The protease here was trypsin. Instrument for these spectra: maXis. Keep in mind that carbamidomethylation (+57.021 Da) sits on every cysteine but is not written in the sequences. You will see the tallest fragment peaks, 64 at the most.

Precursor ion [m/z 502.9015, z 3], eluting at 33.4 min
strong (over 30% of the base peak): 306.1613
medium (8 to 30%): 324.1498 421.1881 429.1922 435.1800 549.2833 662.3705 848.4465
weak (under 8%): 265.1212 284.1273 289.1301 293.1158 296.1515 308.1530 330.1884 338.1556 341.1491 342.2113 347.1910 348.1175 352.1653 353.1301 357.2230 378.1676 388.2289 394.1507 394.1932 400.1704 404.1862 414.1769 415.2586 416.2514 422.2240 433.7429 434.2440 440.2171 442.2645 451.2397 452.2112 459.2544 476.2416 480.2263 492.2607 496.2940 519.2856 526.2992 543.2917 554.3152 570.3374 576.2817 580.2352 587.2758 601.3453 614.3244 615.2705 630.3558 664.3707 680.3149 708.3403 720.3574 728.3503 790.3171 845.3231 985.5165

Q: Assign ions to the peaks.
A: 306.1613 y2, 421.1881 y3, 549.2833 y4, 662.3705 y5, 848.4465 y6, 985.5165 y7, 845.3231 b6, 289.1301 y2-NH3, 429.1922 internal-YQH, 543.2917 internal-WIKD, 615.2705 internal-YQHW

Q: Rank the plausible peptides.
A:
#1 DDYQHWIKDMR [0.99]

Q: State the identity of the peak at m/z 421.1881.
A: m/z 421.1881 is identified as y3, representing the last 3 residues (DMR), charge 1+.

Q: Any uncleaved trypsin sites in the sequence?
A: The count is 1, after K8.

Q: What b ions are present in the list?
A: b6.